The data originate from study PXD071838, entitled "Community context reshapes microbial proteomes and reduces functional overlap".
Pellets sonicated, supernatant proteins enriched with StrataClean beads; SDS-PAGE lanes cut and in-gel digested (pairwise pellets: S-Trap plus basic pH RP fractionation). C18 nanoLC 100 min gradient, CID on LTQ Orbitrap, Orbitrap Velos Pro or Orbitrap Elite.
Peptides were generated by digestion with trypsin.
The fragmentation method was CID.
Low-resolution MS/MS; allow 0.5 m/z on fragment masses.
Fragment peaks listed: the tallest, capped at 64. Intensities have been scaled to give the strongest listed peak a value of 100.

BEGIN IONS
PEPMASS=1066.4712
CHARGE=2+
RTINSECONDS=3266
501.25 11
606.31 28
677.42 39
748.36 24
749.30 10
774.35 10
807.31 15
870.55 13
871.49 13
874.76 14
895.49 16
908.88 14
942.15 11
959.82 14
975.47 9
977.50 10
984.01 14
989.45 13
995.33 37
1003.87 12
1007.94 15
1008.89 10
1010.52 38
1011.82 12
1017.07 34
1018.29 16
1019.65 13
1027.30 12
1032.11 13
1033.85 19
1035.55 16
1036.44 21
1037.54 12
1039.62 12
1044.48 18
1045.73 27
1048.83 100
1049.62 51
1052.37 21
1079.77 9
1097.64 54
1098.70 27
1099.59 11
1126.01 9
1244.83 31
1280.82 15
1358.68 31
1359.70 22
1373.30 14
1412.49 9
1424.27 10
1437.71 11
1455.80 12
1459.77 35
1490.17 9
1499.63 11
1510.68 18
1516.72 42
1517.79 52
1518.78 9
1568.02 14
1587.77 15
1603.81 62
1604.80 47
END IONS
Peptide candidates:
* VNTDVSGTNFSDFAASEDGAK (near certain)
PTMs: none
Chemical formula: C89H134N24O37
Calculated monoisotopic mass: 2130.9342 Da
Share of listed intensity explained: 44%
Backbone bonds with an ion: 12 of 20
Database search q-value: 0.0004
Taxon: Butyrivibrio fibrisolvens
Labelled peaks:
606.31	y6
677.42	y7
748.36	y8
895.49	y9
1010.52	y10
1097.64	y11
1244.83	y12
1358.68	y13
1459.77	y14
1516.72	y15
1603.81	y16
1017.07	y20(2+)
774.35	b8
1035.55	b10
1455.80	b14
870.55	b9-H2O
1437.71	b14-H2O
749.30	y8 isotope
1098.70	y11 isotope
1359.70	y13 isotope
1604.80	y16 isotope